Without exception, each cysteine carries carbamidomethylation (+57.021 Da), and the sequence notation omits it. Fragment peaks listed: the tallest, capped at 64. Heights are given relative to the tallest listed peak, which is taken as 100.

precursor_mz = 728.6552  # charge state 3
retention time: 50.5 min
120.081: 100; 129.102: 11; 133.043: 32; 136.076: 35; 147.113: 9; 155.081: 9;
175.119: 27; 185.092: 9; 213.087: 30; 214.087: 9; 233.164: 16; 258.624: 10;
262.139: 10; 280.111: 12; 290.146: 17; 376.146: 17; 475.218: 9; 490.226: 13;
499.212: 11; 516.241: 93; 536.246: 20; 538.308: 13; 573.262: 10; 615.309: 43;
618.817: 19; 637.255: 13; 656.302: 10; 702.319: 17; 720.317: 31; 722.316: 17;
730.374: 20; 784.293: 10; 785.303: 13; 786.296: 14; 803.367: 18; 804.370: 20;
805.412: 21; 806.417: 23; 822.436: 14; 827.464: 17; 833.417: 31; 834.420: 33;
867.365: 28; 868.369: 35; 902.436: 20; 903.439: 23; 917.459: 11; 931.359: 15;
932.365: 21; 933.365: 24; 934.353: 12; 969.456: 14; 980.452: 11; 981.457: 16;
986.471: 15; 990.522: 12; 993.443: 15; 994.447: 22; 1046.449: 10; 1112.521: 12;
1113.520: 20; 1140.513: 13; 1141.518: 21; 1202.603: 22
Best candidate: TYRDPSLCFLFM[+15.9949]M[+15.9949]NNDK, very strong
Modified residues: oxidation on M12 and oxidation on M13
Monoisotopic mass: 2182.9486 Da
Explained intensity: 34%
Cleavages seen: 10 of 16
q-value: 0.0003
Observed mass: 2182.944 Da
Stretches of unproven order: T1-D4, P5-L7
Fragment matches: 120.081 (immonium F); 129.102 (y1-H2O); 133.043 (immonium C(cam)); 136.076 (immonium Y); 147.113 (y1); 262.139 (y2); 490.226 (y4); 536.246 (b4); 573.262 (y5-CH4SO); 637.255 (y5); 702.319 (b6-H2O); 784.293 (y6); 833.417 (b7); 834.420 (b7+i); 867.365 (y7-CH4SO); 931.359 (y7); 980.452 (y8-CH4SO); 993.443 (b8); 1112.521 (a9); 1140.513 (b9)

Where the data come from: The enzyme used for digestion was trypsin. Spectra were acquired by HCD fragmentation; the instrument was Q Exactive Plus.